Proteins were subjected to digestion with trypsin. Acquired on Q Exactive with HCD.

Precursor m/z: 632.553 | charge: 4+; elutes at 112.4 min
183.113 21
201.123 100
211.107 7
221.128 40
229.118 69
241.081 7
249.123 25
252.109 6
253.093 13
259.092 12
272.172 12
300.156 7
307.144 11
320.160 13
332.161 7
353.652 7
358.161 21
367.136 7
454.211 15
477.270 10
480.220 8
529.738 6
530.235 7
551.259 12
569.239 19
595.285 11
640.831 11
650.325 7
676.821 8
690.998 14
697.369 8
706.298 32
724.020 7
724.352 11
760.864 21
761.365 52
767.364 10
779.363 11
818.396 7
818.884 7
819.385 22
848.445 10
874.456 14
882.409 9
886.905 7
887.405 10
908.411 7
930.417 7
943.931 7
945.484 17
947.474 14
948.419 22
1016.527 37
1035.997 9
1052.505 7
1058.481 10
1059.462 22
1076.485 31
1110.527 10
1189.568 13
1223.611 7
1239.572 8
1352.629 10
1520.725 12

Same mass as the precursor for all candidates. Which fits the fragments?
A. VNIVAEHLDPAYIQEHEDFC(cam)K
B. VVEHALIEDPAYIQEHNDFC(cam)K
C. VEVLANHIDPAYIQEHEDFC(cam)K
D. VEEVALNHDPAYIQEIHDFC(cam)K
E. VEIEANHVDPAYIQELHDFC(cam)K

D; VEEVALNHDPAYIQEIHDFC(cam)K.

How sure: very high
Fragment matches: 201.123 [a2], 211.107 [b2-H2O], 229.118 [b2], 241.081 [int. EE-H2O], 252.109 [int. NH], 253.093 [int. HD], 259.092 [int. EE], 300.156 [int. EVA], 307.144 [y2], 332.161 [int. PAY], 353.652 [y5 2+], 358.161 [b3], 367.136 [int. NHD], 454.211 [y3], 480.220 [int. LNHD], 529.738 [y8-H2O 2+], 530.235 [y8-NH3 2+], 569.239 [y4], 595.285 [y9 2+], 676.821 [y10 2+], 690.998 [y17 3+], 706.298 [y5], 724.020 [y18 3+], 724.352 [y18 3+ iso1], 760.864 [y12 2+], 819.385 [y6], 886.905 [y14 2+], 887.405 [y14 2+ iso1], 930.417 [y7-H2O], 943.931 [y15 2+], 948.419 [y7], 1035.997 [y17 2+], 1058.481 [y8-H2O], 1059.462 [y8-NH3], 1076.485 [y8], 1189.568 [y9], 1352.629 [y10], 1520.725 [y12]
Likely interfering peptide: TFAAIEDIAEGK (2+, m/z 632.83): 249.123 [b2], 320.160 [b3], 761.365 [y7], 874.456 [y8], 945.484 [y9], 1016.527 [y10]